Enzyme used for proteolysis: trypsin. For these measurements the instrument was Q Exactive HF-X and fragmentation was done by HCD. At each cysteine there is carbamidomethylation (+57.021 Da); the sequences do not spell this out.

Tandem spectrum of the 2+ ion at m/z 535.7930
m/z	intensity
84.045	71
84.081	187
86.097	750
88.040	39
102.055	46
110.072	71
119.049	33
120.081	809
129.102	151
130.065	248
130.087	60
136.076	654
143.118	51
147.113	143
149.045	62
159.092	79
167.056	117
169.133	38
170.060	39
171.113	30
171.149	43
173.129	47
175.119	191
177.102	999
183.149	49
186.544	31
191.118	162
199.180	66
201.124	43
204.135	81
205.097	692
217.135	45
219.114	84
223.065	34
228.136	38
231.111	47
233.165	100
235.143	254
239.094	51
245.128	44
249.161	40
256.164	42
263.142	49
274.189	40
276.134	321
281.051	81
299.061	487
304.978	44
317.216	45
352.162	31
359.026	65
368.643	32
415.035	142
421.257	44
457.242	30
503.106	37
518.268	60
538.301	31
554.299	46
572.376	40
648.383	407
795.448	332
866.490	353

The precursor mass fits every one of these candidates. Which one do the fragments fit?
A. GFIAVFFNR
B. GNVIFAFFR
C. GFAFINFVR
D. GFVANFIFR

Candidate C. b and y ion matches: 3 for A, 1 for B, 8 for C and 3 for D.

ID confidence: very high
Assignments: {"86.097": "immonium L/I", "120.081": "immonium F", "175.119": "y1", "177.102": "a2", "191.118": "int. FA-CO", "205.097": "b2", "219.114": "int. FA", "228.136": "int. IN", "274.189": "y2", "276.134": "b3", "421.257": "y3", "648.383": "y5", "795.448": "y6", "866.490": "y7"}